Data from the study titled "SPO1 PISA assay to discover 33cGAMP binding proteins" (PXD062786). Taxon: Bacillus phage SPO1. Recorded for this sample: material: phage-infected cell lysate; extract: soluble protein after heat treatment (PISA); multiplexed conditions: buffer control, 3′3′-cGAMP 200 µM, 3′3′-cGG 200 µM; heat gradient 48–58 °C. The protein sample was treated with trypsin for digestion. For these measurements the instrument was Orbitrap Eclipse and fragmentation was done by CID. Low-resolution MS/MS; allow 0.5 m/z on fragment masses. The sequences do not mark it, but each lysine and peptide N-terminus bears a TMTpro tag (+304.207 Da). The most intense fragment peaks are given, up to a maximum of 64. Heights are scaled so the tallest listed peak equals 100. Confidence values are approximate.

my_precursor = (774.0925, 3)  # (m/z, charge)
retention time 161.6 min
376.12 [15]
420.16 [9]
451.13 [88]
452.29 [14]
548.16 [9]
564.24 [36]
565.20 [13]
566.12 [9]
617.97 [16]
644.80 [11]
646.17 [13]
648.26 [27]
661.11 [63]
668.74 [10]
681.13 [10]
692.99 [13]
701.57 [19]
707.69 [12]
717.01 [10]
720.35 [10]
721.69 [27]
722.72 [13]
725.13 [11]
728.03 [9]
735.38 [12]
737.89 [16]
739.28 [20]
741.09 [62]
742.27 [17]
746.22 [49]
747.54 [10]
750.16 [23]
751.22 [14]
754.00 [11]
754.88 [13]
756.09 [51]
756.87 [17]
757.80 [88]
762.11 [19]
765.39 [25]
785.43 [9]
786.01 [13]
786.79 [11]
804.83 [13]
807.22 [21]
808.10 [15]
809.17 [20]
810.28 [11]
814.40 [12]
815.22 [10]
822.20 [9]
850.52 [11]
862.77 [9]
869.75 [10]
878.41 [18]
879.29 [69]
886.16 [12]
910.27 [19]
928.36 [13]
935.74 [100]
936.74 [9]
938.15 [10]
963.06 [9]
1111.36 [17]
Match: EISYIQAEGFAGGELK
Match confidence: 99%
Mods: only the fixed ones | Theoretical neutral mass: 2319.2608 Da | Error: -2.2 ppm | Matched intensity: 43% | Bonds covered: 8 of 15 | Precursor neutral mass: 2319.256 Da
Fragment annotation: 451.13 is y1 | 452.29 is y1 iso1 | 564.24 is y2 | 565.20 is y2 iso1 | 648.26 is b9^2 | 721.69 is b10^2 | 750.16 is y4 | 751.22 is y4 iso1 | 757.80 is b11^2 | 786.01 is b12^2 | 807.22 is y5 | 814.40 is b13^2 | 878.41 is y6 | 879.29 is b14^2 | 910.27 is b5 | 935.74 is b15^2